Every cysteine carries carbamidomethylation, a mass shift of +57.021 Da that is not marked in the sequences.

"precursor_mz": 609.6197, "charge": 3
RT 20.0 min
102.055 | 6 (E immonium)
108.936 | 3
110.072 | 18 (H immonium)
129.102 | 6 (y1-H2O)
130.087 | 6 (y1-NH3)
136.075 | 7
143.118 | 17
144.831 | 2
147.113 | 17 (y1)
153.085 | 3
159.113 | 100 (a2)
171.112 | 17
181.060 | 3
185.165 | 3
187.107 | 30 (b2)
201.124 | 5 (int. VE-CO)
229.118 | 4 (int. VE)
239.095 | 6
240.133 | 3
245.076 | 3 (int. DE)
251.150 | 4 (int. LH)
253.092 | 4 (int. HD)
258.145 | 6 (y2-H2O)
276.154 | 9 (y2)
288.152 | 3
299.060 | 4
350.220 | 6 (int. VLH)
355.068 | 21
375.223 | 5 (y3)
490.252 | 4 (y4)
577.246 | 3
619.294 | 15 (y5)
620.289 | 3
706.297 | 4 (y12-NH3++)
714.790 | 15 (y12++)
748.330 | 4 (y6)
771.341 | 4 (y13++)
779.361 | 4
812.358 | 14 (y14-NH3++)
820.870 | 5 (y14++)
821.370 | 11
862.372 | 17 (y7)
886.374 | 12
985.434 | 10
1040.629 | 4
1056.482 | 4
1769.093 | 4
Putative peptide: SVVLHDEGQNEEDVEK
Estimated probability: 99%
Theoretical neutral mass: 1825.8330 Da
Precursor mass error: +2.3 ppm
Cleavages seen: 10 of 15
Source protein: Exosome complex exonuclease RRP44 (DIS3, Q9Y2L1)
Protein's organism: Homo sapiens
Neutral mass: 1825.837 Da
Residues the ladder does not order: S1-V2, H5-Q9

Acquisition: The sample material stems from Homo sapiens. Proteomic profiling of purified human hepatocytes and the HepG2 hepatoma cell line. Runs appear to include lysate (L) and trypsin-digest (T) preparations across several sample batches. Sample details: method: Q Exactive, LC-MS/MS. Fragmented using HCD.